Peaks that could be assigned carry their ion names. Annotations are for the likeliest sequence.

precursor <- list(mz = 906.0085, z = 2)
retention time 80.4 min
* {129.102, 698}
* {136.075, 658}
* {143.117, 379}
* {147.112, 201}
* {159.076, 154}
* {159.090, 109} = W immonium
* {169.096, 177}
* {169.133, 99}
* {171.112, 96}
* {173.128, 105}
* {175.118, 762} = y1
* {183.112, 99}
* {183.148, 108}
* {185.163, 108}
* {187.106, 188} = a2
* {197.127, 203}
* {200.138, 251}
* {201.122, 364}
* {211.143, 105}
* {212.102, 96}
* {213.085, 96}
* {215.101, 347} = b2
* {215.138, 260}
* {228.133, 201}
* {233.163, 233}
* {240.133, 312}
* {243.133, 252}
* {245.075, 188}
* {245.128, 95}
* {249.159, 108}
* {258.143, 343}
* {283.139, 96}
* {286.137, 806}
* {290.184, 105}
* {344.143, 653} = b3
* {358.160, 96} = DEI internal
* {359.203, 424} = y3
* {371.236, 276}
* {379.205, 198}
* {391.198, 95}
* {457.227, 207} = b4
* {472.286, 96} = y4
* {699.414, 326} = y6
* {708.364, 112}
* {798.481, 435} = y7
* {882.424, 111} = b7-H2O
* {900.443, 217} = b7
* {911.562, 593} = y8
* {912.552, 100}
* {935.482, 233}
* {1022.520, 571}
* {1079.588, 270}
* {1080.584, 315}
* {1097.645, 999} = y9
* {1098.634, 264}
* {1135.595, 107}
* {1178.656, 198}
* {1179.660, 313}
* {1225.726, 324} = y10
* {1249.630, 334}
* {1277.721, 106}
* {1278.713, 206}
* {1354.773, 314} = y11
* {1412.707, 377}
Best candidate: VDEIEKWIVNLLPSR
Match confidence: very high, 99%
Mods: none
Chemical formula: C83H135N21O24
Monoisotopic mass: 1809.9989 Da
Precursor mass error: +2.0 ppm
Intensity explained: 36%
Bond coverage: 11 of 14
Protein: 40S ribosomal protein S15a (PHATRDRAFT_23691, B7GCP9)
Position in protein: 83-97
Protein's organism: Phaeodactylum tricornutum
Precursor neutral mass: 1810.002 Da

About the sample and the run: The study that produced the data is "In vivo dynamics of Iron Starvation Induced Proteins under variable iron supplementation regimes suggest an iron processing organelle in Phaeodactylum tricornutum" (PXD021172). In terms of species, the sample is from Phaeodactylum tricornutum. Sample conditions: material: cells. The protein sample was treated with trypsin for digestion. Spectrometer: Q Exactive Plus.